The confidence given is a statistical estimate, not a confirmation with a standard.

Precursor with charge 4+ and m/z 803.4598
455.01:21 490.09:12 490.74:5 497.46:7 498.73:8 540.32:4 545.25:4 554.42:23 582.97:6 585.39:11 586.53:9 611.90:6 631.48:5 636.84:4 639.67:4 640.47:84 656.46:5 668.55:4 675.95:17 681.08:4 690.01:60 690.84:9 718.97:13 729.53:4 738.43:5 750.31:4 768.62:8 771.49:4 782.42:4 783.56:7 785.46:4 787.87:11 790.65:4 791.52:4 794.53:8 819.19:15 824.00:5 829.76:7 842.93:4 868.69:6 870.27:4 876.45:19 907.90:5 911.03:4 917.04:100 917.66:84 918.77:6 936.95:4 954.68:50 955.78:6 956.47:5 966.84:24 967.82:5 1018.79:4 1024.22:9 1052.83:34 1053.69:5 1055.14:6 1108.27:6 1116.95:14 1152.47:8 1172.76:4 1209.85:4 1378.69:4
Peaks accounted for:
y8++: 718.97
y10++: 819.19
y11++: 868.69
y12++: 917.04
y13++: 966.84
y14++: 1024.22
y15++: 1052.83
y16++: 1116.95
y17++: 1152.47
y18++: 1209.85
y20+++: 876.45
b3: 585.39
b4: 656.46
b6++: 455.01
b7++: 490.09
b8++: 554.42
b10++: 640.47
b11: 1378.69
b11++: 690.01
b12++: 738.43
b13++: 787.87
Likeliest peptide: [+229.1629]-ILEAHDAQGDVPVTVTVQDFLK[+229.1629]K[+229.1629]
Est. probability: 0.99
Formula: C137[13C]12H243N32[15N]3O42
Calculated mass: 3209.8268 Da
Matched intensity: 57%
Bonds covered: 12 of 22
Protein: Complement C3 (C3, P01026)
Residues: 45-67
Species: Rattus norvegicus
Neutral mass: 3209.810 Da
Termini: one end was not made by the enzyme
Order not shown by the fragments: I1-E3, T14-V15, T16-K23

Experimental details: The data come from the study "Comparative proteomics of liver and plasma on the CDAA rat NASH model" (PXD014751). Sample from Rattus norvegicus. Experimental condition: strain: Han Wistar (RjHan:WI); time: 12 weeks on diet; diet: CDAA and CSAA animals mixed in one TMT plex. Peptides were generated by digestion with trypsin. Measured on Orbitrap Fusion Lumos (CID). Expect fragment mass errors of up to 0.5 m/z.